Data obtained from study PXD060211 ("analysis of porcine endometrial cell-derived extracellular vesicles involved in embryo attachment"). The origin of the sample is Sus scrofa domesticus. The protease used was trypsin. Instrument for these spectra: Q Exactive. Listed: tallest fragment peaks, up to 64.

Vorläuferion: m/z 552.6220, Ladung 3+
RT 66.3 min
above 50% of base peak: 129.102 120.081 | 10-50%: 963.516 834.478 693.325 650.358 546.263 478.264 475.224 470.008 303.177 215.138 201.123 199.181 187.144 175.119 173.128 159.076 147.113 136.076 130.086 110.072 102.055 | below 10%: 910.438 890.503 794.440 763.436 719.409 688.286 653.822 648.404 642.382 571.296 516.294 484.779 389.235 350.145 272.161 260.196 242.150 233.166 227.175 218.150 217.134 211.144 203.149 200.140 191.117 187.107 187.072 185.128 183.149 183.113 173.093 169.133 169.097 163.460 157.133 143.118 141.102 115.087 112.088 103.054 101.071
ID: DAPRPLLAEFAGDAGR, 99%
Chemical formula: C72H114N22O23 | Theoretical neutral mass: 1654.8427 Da | Mass error: +0.9 ppm | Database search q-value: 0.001
Interpreted peaks: imm E (102.055), imm R-NH3 (112.088), imm F (120.081), internal AP-CO (141.102), internal LA-CO (157.133), a2 (159.076), internal AP (169.097), y1 (175.119), internal PL-CO (183.149), internal LA (185.128), b2 (187.072), internal LL-CO (199.181), internal PL (211.144), internal LL (227.175), y3 (303.177), y5 (475.224), y6 (546.263), b6 (650.358), y7 (693.325), b7 (763.436), b8 (834.478), b9 (963.516)